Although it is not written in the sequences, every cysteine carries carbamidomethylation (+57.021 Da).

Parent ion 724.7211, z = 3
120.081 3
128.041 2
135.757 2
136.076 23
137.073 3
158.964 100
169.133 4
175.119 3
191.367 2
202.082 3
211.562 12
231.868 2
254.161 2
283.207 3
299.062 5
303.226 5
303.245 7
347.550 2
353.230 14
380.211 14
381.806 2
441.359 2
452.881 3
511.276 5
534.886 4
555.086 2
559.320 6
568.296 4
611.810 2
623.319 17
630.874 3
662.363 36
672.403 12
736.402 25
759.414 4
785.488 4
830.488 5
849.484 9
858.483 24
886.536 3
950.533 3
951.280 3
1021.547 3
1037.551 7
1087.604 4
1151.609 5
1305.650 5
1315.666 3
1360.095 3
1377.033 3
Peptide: RPVPPDPVYNSTLLSM[Oxidation]TIR
Confidence in the match: 99%
Other contenders: nothing close
Elemental formula: C96H158N26O29S; Calculated mass: 2171.1409 Da; Precursor mass error: +0.3 ppm; Cleavages seen: 12 of 18; Protein: Small ribosomal subunit protein uS7 (rpsG, P74229); Protein positions: 10-28; Protein's organism: Synechocystis sp.; Residues the ladder does not order: R1-P2, P4-D6, S15-I18
Peak identities: 662.363 (b6+) | 736.402 (y6+) | 858.483 (b8+) | 136.076 (imm(Y)) | 623.319 (y5+) | 353.230 (b3+) | 380.211 (b7++) | 672.403 (y6-CH4SO+) | 849.484 (y7+) | 559.320 (y5-CH4SO+) | 511.276 (b9++) | 1151.609 (y10+) | 830.488 (a8+) | 1305.650 (b12-H2O+) | 1087.604 (y10-CH4SO+) | 568.296 (b10++) | 785.488 (y7-CH4SO+) | 759.414 (b7+) | 886.536 (y8-CH4SO+) | 950.533 (y8+) | 202.082 (int. NS) | 1021.547 (b9+) | 175.119 (y1+) | 254.161 (b2+) | 611.810 (b11++)

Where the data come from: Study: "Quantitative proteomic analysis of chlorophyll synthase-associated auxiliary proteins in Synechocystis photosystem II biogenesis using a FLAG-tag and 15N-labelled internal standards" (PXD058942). Sample: Synechocystis sp. PCC 6803. Conditions of this sample: strain: FLAG-ChlG/ΔchlG/ΔhliC; genotype: FLAG-tagged ChlG, chlG deletion, hliC knockout; material: thylakoid membranes; treatment: high light (300 µmol photons m-2 s-1); time: 2 h high light; medium: BG11; extract: anti-FLAG pulldown of FLAG-ChlG complexes. Digestion of the proteins employed trypsin. Recorded on Q Exactive HF.